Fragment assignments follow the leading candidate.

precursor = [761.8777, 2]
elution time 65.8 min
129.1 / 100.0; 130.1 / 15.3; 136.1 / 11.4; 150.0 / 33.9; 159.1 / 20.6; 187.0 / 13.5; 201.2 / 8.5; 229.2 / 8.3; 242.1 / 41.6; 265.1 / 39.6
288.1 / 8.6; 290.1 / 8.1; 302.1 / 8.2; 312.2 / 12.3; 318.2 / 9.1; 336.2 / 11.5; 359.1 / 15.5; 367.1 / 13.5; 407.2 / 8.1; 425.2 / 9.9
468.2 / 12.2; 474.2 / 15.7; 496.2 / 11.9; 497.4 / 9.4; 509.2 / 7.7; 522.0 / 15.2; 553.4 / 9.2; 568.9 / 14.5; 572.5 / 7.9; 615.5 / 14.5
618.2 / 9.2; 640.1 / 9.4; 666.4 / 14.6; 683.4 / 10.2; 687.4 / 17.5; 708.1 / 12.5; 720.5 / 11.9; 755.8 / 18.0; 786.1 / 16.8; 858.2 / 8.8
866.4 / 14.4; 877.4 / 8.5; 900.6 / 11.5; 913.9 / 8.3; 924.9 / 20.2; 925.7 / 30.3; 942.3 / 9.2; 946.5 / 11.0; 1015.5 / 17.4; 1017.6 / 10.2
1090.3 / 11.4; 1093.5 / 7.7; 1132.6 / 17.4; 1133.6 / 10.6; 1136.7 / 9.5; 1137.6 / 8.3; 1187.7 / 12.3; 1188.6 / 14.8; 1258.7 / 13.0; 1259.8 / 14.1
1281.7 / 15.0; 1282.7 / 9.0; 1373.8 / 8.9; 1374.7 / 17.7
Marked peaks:
mz,ion
150.0,y1
265.1,y2
336.2,y3
786.1,y7
242.1,b2
553.4,b5
666.4,b6
900.6,b8
1015.5,b9
1187.7,b11
1258.7,b12
1373.8,b13
720.5,b7-NH3
136.1,immonium Y
Potential peptides:
#1 LKPLTLAYDGDADM | 99%
Molecular formula: C67H107N15O23S; Calculated monoisotopic mass: 1521.7385 Da; Explained intensity: 27%; Cleavages seen: 9 of 13; Source protein: Thrombospondin type-1 domain-containing protein 7A (Thsd7a, Q69ZU6); Residues the ladder does not order: L1-K2, P3-T5, G10-D11

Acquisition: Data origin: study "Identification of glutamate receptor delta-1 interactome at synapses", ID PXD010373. Biological source: Mus musculus. Conditions of this sample: strain: Swiss; material: brain synaptic membrane fraction; time: postnatal day 15; extract: immunoprecipitation, on-bead tryptic digest. The proteins underwent trypsin digestion. Spectra were acquired by HCD fragmentation; the instrument was Orbitrap Fusion Lumos. Expect fragment mass errors of up to 0.5 m/z.